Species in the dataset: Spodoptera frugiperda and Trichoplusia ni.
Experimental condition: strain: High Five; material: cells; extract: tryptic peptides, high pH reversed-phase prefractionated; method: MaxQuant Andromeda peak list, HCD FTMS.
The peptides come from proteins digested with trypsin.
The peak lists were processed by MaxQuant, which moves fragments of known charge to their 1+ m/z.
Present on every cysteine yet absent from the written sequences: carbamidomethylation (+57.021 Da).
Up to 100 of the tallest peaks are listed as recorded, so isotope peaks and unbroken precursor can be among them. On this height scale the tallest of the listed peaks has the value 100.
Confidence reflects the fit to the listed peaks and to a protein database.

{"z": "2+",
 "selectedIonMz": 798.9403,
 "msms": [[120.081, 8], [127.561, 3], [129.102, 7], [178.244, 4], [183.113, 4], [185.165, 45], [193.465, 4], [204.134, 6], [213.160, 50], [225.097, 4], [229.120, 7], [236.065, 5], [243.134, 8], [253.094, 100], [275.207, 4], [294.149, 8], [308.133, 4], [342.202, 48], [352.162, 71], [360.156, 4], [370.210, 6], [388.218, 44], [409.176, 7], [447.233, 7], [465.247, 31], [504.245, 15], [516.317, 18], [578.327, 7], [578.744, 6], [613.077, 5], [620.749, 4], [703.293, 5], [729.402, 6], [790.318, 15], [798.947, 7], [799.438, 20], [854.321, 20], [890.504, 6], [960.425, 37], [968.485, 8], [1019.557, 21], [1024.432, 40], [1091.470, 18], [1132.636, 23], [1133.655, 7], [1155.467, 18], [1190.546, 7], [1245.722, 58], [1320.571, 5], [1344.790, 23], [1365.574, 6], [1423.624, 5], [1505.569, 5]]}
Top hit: DHVIIENFIKPSGK, probability 99%
Elemental formula: C73H117N19O21 | Calculated monoisotopic mass: 1595.8671 Da | Share of listed intensity explained: 64% | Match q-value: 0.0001 | From protein: Uncharacterized protein LOC113492256 (LOC113492256, A0A7E5VB19) | Residues: 461-474 | Measured neutral mass: 1595.866 Da | Order not fixed by the main ion series: D1-H2, N7-F8, P11-S12, G13-K14
Ion assignments:
120.081 immonium F
129.102 y(1)-H2O
185.165 int. VI-CO
204.134 y(2)
213.160 int. VI
225.097 a(2)
243.134 int. IE
253.094 b(2)
352.162 b(3)
370.210 y(4)-H2O
388.218 y(4)
447.233 b(4)-H2O
465.247 b(4)
504.245 int. IENF
516.317 y(5)
578.327 b(5)
798.947 p^2+
890.504 y(8)
968.485 b(8)
1019.557 y(9)
1132.636 y(10)
1245.722 y(11)
1344.790 y(12)